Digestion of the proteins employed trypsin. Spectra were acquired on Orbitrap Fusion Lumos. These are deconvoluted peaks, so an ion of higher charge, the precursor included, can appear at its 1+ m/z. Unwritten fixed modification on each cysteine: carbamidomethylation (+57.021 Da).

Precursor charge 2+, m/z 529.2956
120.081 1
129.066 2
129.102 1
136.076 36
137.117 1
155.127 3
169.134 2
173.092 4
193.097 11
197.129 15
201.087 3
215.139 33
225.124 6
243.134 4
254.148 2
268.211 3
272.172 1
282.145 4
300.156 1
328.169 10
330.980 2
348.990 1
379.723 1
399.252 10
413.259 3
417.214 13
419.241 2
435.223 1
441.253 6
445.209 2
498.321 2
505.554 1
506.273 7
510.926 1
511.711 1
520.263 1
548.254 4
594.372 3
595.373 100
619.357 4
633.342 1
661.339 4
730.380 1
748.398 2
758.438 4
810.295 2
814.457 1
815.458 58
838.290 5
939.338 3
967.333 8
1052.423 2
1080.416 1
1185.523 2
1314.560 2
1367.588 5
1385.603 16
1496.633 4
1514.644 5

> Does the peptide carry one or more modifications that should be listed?
Yes, it bears a heavy SILAC label on K9.

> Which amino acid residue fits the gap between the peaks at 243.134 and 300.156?
Between the peaks lies a gap of 57.022, matching glycine (G), for which the residue mass is 57.021.

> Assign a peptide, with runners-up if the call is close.
1. EIGYPVMIK(+8.01)	very high

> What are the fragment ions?
136.076: imm Y | 137.117: y1-18 | 155.127: y1 | 169.134: internal-PV-28 | 197.129: internal-PV | 215.139: a2 | 225.124: b2-18 | 243.134: b2 | 268.211: y2 | 282.145: b3-18 | 300.156: b3 | 328.169: internal-PVM | 379.723: y6^2 | 399.252: y3 | 417.214: internal-GYPV | 441.253: internal-PVMI | 445.209: b4-18 | 498.321: y4 | 595.373: y5 | 758.438: y6 | 815.458: y7

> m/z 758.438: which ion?
For m/z 758.438, the assignment is y6: the last 6 residues (YPVMIK), charge 1+.